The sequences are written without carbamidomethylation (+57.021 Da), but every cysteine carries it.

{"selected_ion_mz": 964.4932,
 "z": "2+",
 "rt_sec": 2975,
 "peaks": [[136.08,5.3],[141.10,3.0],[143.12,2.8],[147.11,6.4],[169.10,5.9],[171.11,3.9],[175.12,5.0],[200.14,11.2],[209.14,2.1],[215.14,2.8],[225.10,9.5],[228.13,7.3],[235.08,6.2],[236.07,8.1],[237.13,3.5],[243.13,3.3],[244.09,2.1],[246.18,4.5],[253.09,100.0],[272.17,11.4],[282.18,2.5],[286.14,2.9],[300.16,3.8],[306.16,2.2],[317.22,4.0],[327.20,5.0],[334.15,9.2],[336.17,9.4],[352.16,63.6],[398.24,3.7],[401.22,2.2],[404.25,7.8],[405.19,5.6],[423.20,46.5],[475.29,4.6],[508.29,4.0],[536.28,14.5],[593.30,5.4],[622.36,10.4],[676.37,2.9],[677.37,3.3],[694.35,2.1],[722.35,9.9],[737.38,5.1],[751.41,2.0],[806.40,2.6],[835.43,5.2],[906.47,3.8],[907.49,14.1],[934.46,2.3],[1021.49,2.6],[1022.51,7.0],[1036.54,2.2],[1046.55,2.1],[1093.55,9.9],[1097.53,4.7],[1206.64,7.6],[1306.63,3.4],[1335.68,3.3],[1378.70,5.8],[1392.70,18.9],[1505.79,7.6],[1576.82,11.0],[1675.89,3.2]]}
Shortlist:
1. DHVALGELADGLDFASAVK: 0.99
Modified residues: none | Formula: C85H134N22O29 | Error: +1.6 ppm | Intensity explained: 80% | Bonds covered: 16 of 18 | Taxon: Aliivibrio salmonicida | Residues whose order the peaks leave open: D1-H2, G11-L12
Peak labels: internal VA-28 = 143.12, y1 = 147.11, internal VA = 171.11, internal HV-28 = 209.14, internal EL-28 = 215.14, a2 = 225.10, b2-18 = 235.08, internal HV = 237.13, internal EL = 243.13, internal ADG = 244.09, y2 = 246.18, b2 = 253.09, internal DGL = 286.14, internal LGE = 300.16, y3 = 317.22, b3-18 = 334.15, b3 = 352.16, y4 = 404.25, b4-18 = 405.19, b4 = 423.20, y5 = 475.29, a5 = 508.29, b5 = 536.28, b6 = 593.30, y6 = 622.36, a7 = 694.35, b7 = 722.35, y7 = 737.38, b8 = 835.43, b9 = 906.47, y9 = 907.49, b10 = 1021.49, y10 = 1022.51, y11 = 1093.55, y12 = 1206.64, b13 = 1306.63, y13 = 1335.68, y14 = 1392.70, y15 = 1505.79, y16 = 1576.82, y17 = 1675.89
Apparently also in the isolation window: NIVAVASLNDKGTDIPAIYQEYIEPR [z=3] - y1 = 175.12, b2 = 228.13, y2 = 272.17, b3 = 327.20, b4 = 398.24, y3 = 401.22, y5 = 677.37, y6 = 806.40, y7 = 934.46, y8 = 1097.53, y11 = 1378.70

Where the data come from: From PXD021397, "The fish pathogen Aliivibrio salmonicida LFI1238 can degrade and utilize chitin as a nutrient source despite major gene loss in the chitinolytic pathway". The sample analysed here came from Aliivibrio salmonicida LFI1238. Experimental condition: strain: LFI1238; medium: minimal medium with 1% beta-chitin as sole carbon source; time: mid-exponential phase. Peptides were generated by digestion with trypsin. Instrument: Q Exactive, HCD.